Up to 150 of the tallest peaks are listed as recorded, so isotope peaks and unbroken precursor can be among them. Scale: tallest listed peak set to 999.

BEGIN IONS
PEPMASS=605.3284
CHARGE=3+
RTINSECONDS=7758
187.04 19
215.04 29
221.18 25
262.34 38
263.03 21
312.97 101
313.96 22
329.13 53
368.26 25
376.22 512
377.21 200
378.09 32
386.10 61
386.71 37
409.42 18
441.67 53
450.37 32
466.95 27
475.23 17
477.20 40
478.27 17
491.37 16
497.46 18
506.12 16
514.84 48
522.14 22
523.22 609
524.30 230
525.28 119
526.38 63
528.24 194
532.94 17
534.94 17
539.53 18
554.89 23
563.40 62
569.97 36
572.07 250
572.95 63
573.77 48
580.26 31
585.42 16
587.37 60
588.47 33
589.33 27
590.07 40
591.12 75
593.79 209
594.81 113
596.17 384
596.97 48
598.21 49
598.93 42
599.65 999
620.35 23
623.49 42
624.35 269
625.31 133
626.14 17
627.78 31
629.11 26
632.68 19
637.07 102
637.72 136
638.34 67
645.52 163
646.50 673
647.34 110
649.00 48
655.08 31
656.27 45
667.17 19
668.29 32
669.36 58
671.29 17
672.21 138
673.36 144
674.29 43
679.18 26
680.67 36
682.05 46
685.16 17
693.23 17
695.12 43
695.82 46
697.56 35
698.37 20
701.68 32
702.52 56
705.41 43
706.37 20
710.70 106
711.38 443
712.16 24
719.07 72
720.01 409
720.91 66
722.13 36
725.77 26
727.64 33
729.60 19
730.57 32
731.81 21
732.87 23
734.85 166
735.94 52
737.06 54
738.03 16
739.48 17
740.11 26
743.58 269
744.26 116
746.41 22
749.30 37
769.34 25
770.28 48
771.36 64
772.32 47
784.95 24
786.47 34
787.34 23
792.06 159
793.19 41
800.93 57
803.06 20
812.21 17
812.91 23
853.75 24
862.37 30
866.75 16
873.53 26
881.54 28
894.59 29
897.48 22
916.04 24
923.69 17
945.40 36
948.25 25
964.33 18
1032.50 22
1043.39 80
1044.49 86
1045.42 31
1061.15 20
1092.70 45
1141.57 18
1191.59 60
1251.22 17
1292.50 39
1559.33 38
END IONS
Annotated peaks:
y1: 376.22
y2: 523.22
y3: 624.35
y3++: 312.97
y4: 771.36
y6++: 514.84
y7++: 572.07
y8++: 645.52
y10++: 743.58
b2: 215.04
b3: 329.13
b6: 672.21
b7: 786.47
b9: 1043.39
b10++: 596.17
b11++: 646.50
b12++: 720.01
b12-H2O++: 710.70
b11-H2O++ or b11-NH3++: 637.72
y10-NH3++ or y10-H2O++: 734.85
prec-H2O+++: 599.65
y2 isotope: 524.30
y3 isotope: 625.31
Proposed sequence: TLNPVFNEQFTFK[TMT6plex]
Confidence: 99%
Other possibilities: none found
PTMs: a TMT 6/10/11-plex tag on K13
Molecular formula: C83[13C]4H129N18[15N]O23
Explained intensity: 50%
Backbone bonds with an ion: 9 of 12
Organism: Homo sapiens
Neutral mass: 1812.963 Da
Order not fixed by the main ion series: T1-L2, P4-V5, E8-Q9

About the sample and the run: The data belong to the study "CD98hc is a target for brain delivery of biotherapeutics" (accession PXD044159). The specimen is from Homo sapiens. Cleavage enzyme: trypsin. For these measurements the instrument was Orbitrap Fusion and fragmentation was done by CID. The fragment scans are low resolution (about ±0.5 m/z).